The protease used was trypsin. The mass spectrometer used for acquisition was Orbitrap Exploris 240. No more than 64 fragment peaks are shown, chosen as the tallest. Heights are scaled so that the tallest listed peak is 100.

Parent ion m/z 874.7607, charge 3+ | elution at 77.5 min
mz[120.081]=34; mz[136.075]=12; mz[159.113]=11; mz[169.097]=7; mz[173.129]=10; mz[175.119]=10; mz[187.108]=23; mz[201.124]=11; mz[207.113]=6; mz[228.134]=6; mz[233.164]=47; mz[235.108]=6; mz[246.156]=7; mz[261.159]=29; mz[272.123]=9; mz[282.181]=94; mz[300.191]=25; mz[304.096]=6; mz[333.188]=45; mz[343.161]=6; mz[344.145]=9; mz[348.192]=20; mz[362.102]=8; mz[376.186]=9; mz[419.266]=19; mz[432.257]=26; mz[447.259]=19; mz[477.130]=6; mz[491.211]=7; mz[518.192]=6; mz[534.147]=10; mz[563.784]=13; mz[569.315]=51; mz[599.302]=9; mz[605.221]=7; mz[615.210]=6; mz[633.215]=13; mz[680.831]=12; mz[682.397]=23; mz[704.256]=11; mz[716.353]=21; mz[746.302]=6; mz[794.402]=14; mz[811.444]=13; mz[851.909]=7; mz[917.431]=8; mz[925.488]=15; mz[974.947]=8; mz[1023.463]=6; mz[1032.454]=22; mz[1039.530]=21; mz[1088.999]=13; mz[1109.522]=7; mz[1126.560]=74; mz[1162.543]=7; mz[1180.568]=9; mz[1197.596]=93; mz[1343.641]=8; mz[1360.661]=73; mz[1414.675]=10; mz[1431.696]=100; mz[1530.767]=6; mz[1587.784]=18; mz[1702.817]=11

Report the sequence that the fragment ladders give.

For precursor m/z 874.7607 and charge 3+: neutral mass 2621.260 Da.

Reading from the C-terminal end, the y series starts at water plus a proton (19.018):
y1 175.119: +156.101 = R
y2 246.156: +71.037 = A
y3 333.188: +87.032 = S
y4 432.257: +99.069 = V
y5 569.315: +137.058 = H
y6 682.397: +113.082 = L/I
y7 811.444: +129.047 = E
y8 925.488: +114.044 = N
y9 1039.530: +114.042 = N
y10 1126.560: +87.030 = S
y11 1197.596: +71.036 = A
y12 1360.661: +163.065 = Y
y13 1431.696: +71.035 = A
y14 1530.767: +99.071 = V
y15 1587.784: +57.017 = G
y16 1702.817: +115.033 = D
Subtracting the last y ion from MH+: 919.45 = a gap, left open

b ions, from the N-terminus, starting at a proton (1.007):
b2 187.108: +186.101 = a gap that could be S + V
b3 300.191: +113.083 = L/I
b4 447.259: +147.068 = F

b 447.259 plus y 1702.817 differs from the neutral mass plus two protons by 473.20 = a gap, left open

That gives [gap 186.101]LF[gap 473.20]DGVAYASNNELHVSAR; these steps do not settle the rest. Leu and Ile weigh the same, so both are written L.

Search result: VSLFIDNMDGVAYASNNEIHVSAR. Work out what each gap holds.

186.101 = VS (calculated 186.100)
473.20 = IDNM (calculated 473.194)
Peptide mass: 2621.254 Da (calculated).

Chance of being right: 0.99
Ions assigned:
  120.081 F immonium
  136.075 Y immonium
  159.113 a2
  169.097 b2-H2O
  173.129 internal SL-CO
  175.119 y1
  187.108 b2
  201.124 internal SL
  207.113 internal AY-CO
  228.134 internal GVA
  233.164 internal LF-CO
  235.108 internal AY
  246.156 y2
  261.159 internal LF
  272.123 internal DGV
  282.181 b3-H2O
  300.191 b3
  304.096 internal MDG
  333.188 y3
  343.161 internal IDN
  348.192 internal SLF
  376.186 internal FID
  419.266 a4
  432.257 y4
  447.259 b4
  563.784 y10(2+)
  569.315 y5
  599.302 y11(2+)
  680.831 y12(2+)
  682.397 y6
  716.353 y13(2+)
  794.402 y15(2+)
  811.444 y7
  851.909 y16(2+)
  917.431 y17(2+)
  925.488 y8
  1039.530 y9
  1126.560 y10
  1180.568 y11-NH3
  1197.596 y11
  1343.641 y12-NH3
  1360.661 y12
  1414.675 y13-NH3
  1431.696 y13
  1530.767 y14
  1587.784 y15
  1702.817 y16